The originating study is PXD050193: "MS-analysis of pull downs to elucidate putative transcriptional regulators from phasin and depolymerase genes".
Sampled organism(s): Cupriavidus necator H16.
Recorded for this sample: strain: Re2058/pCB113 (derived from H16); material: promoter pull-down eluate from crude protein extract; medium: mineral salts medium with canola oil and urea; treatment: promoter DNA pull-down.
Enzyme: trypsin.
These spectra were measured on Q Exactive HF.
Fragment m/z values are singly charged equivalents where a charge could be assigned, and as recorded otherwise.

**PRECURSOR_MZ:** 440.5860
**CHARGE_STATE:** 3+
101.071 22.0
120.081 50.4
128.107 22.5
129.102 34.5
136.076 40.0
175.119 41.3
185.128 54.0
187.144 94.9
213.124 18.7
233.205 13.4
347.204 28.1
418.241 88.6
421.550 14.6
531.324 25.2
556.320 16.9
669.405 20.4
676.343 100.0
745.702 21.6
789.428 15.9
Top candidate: RQLYDILAATR
Assignment confidence: 0.99
Modifications: none | Mass error: +0.3 ppm | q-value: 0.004 | Protein's organism: Cupriavidus necator
Explained peaks: 101.071 (imm(Q)), 136.076 (imm(Y)), 175.119 (y1), 185.128 (int(LA)), 347.204 (y3), 418.241 (y4), 531.324 (y5), 676.343 (b5), 789.428 (b6)